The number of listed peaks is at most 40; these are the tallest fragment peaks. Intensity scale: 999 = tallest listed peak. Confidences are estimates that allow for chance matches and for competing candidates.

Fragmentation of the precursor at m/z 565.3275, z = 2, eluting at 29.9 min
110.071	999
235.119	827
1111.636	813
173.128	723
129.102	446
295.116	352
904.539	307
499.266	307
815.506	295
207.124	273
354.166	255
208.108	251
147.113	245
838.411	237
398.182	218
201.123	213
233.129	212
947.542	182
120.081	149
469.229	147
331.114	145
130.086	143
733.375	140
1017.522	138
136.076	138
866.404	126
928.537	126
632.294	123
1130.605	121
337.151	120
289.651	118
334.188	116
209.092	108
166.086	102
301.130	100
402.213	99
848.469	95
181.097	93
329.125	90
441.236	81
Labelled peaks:
mz,ion
166.086,y1 +F
904.539,y7
208.108,b2-18
209.092,b2-17
337.151,b3-17
848.469,b7-17
947.542,b8-17
120.081,imm F
Putative peptide: QPQQVRKVF (prob. 90%)
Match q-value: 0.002 | Neutral mass: 1128.640 Da | Order not shown by the fragments: Q1-P2, Q3-V8
Further peaks fit a co-eluting peptide: PYHPHPHVF, 2+, precursor 565.78. Ions: b3 398.182, y3 402.213, y4 499.266, b5 632.294, y6 733.375, b7 866.404

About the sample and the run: In terms of species, the sample is from Homo sapiens. Protease: none. The mass spectrometer used for acquisition was orbitrap.